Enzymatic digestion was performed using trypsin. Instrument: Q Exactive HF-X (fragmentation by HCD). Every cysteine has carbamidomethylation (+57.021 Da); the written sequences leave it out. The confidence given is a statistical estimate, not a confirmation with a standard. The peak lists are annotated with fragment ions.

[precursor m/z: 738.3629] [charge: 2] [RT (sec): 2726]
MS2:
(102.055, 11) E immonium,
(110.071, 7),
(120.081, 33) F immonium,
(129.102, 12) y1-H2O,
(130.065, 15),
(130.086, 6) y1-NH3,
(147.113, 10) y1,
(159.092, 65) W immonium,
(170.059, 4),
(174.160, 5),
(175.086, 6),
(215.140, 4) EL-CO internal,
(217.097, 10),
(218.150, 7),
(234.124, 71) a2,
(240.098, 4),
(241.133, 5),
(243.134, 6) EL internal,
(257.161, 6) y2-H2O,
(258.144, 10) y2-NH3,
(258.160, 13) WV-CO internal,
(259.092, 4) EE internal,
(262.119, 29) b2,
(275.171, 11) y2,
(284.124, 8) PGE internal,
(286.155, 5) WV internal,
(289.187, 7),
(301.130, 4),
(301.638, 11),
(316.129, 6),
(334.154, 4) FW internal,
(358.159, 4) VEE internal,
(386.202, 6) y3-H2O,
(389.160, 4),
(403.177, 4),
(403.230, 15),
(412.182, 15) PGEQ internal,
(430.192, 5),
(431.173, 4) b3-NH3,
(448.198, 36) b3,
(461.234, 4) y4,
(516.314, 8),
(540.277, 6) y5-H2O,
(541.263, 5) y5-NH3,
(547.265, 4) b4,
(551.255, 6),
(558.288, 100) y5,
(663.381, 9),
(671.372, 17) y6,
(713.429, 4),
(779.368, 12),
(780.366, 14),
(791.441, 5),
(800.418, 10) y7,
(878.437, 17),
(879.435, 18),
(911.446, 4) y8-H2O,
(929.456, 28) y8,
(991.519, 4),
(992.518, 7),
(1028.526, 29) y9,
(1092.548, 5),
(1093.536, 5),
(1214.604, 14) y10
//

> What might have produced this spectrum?
NFWVEELPGEQK
Confidence: 0.99
Probable co-eluting peptide: LGEHNIDVLEGNEQFINAAK/3 at m/z 737.70, with y2 218.150, y3 289.187, y4 403.230, y5 516.314, b5 551.255, y6 663.381, b7 779.368, y7 791.441, b8 878.437, b9 991.519